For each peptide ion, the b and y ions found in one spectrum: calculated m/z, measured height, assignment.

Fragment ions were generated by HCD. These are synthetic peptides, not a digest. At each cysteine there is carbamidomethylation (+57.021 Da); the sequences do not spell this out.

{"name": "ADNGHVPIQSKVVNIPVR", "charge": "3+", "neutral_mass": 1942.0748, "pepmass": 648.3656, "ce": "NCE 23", "mzs": [175.119,371.240,462.803,466.733,484.324,495.195,506.319,570.348,574.296,594.263,598.367,623.831,673.365,675.417,697.436,724.951,786.928,793.480,796.504,804.400,835.455,884.989,932.458,1011.631,1019.490], "intensities": [30,190,30,40,40,150,110,40,160,470,240,340,130,999,410,270,110,40,450,140,260,40,200,110,130], "annotation": ["y1","y3","y8^2","b9^2","y4","b5","y9^2","y10^2","b11^2","b6","y5","b12^2","b13^2","y12^2","y6","y13^2","b15^2","y14^2","y7","b8","b16^2","b17^2","b9","y9","b10"]}

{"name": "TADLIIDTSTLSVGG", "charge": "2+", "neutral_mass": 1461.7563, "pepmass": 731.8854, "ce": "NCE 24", "mzs": [133.061,173.092,232.129,288.119,319.161,401.203,432.245,514.287,533.293,620.325,627.371,721.373,742.398,836.400,843.446,930.478,949.484,1031.526,1144.610,1231.642], "intensities": [120,220,270,260,220,589,70,999,80,70,569,80,140,180,170,130,210,90,60,110], "annotation": ["y2","b2","y3","b3","y4","b4","y5","b5","y6","y7","b6","y8","b7","y9","b8","b9","y10","b10","b11","b12"]}

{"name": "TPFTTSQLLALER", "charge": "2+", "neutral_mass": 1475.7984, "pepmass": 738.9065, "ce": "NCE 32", "mzs": [175.119,199.108,304.162,346.176,417.246,447.224,488.283,601.367,635.304,639.856,688.383,714.451,763.362,842.509,876.446,929.541,989.530,1030.589,1131.637,1278.705,1375.758], "intensities": [160,280,60,340,110,140,260,290,10,20,260,280,20,250,30,609,10,789,999,609,40], "annotation": ["y1","b2","y2","b3","y3","b4","y4","y5","b6","y11^2","y12^2","y6","b7","y7","b8","y8","b9","y9","y10","y11","y12"]}

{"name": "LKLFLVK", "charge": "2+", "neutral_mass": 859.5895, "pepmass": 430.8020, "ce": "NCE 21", "mzs": [147.113,242.186,246.181,355.270,359.265,374.260,502.339,506.334,615.423,619.418,714.491,747.513], "intensities": [170,340,70,50,40,310,20,140,30,999,80,150], "annotation": ["y1","b2","y2","b3","y3","y6^2","b4","y4","b5","y5","b6","y6"]}

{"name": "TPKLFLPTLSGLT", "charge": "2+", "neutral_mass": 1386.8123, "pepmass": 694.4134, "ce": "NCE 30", "mzs": [120.066,199.108,233.150,290.171,327.203,350.723,377.203,440.287,449.773,490.287,506.315,549.832,578.342,587.355,634.884,643.890,688.388,700.439,797.492,801.472,898.540,1011.624,1098.656,1155.677,1268.761], "intensities": [130,150,190,30,100,20,70,150,210,60,140,110,160,220,80,30,280,999,50,50,390,230,140,699,30], "annotation": ["y1","b2","y2","y3","b3","b6^2","y4","b4","b8^2","y5","b9^2","b10^2","b11^2","b5","b12^2","y12^2","y7","b6","b7","y8","b8","b9","b10","b11","b12"]}